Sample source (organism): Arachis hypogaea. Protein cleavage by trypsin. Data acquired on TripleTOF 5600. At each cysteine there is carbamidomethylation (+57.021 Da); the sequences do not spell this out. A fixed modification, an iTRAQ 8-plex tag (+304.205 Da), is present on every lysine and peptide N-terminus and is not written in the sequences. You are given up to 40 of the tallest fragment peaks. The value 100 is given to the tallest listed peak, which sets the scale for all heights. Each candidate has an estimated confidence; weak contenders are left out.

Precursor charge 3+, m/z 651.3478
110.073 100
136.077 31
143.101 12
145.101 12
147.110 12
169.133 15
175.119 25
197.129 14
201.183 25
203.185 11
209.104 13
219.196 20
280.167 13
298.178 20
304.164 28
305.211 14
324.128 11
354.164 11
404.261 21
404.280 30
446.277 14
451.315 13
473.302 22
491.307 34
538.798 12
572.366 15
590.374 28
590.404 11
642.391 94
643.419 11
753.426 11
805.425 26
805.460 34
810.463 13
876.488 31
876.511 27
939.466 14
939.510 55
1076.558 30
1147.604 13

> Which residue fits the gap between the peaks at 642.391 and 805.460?
The residue matching the gap of 163.069 is tyrosine (Y), residue mass 163.063.

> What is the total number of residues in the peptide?
The peptide is 15 residues long.

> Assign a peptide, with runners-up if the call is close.
VSVYGEHAYPVTVAR
Confidence: 99%
Alternatives: none

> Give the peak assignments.
y1 (175.119), y4 (446.277), y6 (642.391), y7 (805.460), y8 (876.488), b1 (404.280), b2 (491.307), b3 (590.374), b5 (810.463), b6 (939.510), b7 (1076.558), b7^2 (538.798), b8 (1147.604), b2-H2O (473.302), b3-H2O (572.366), int. PV-CO (169.133), int. PV (197.129), int. HA (209.104), int. PVT-H2O (280.167), int. PVT (298.178), int. GEH (324.128), immonium H (110.073), immonium Y (136.077), cleaved tag (305.211)

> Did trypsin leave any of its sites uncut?
The peptide contains none.